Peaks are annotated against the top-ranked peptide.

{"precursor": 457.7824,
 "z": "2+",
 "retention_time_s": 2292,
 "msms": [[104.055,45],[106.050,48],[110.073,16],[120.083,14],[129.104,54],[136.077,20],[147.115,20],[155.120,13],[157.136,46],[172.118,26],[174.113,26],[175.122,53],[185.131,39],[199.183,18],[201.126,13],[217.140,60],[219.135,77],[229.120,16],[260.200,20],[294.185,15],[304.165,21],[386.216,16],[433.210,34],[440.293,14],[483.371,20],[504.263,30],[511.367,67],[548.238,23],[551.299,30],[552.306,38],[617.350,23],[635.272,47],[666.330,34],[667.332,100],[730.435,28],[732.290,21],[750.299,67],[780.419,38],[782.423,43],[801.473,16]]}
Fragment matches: imm(H) 110.073; y1-H2O+ 129.104; imm(Y) 136.077; y1+ 147.115; a2+ 157.136; b2+ 185.131; y4+ 504.263; y5+ 617.350; y6+ 730.435; y7+ 801.473
Top candidate: LALIYGHK [99%]
Monoisotopic mass: 913.5385 Da; Error: +12.8 ppm; Intensity explained: 22%; Bond coverage: 5 of 7; Source protein: tRNA(Ile)-lysidine synthase (tilS, A0ABM9V6N0); Species: Leuconostoc gasicomitatum; Precursor neutral mass: 913.550 Da
Likely interfering peptide: KVVLAIDSDEER [z=3] - y1+ 175.122; y2+ 304.165; y3+ 433.210; b5+ 511.367; y4+ 548.238; y5+ 635.272; y6+ 750.299

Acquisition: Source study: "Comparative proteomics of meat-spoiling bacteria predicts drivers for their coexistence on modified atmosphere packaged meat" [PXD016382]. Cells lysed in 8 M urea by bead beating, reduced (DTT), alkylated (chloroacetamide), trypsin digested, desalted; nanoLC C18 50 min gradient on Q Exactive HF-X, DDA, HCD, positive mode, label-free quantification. Enzyme: trypsin. Fragmentation: HCD; instrument: Q Exactive HF-X.